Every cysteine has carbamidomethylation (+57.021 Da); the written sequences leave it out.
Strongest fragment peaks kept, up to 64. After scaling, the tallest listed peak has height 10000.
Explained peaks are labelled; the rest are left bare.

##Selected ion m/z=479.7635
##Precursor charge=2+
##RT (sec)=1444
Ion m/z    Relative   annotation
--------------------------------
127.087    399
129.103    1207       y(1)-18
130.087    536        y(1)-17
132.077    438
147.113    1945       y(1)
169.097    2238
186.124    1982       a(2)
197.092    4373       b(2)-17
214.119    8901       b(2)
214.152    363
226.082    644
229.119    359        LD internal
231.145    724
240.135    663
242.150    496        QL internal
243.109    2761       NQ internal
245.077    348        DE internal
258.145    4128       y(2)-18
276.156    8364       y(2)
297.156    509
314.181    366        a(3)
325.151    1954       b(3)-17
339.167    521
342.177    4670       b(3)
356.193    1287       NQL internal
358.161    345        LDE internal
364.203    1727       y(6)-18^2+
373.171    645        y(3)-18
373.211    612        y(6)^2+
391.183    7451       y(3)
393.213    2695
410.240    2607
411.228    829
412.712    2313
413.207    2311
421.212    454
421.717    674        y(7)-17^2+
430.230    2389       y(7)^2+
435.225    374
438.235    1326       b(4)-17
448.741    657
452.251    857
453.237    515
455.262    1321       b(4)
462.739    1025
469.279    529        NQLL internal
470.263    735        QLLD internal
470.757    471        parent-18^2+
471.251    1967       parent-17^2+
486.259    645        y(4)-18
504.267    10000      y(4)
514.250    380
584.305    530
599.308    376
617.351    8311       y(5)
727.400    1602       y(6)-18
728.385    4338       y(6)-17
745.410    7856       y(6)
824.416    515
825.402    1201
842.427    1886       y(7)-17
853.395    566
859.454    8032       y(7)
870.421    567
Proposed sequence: VNQLLDEK (0.99)
Mods: none; Calculated mass: 957.5131 Da; Bond coverage: 7 of 7; Measured neutral mass: 957.512 Da; Order not shown by the fragments: none

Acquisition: Recorded for this sample: run type: standard. These are HCD spectra. Material: synthetic peptides.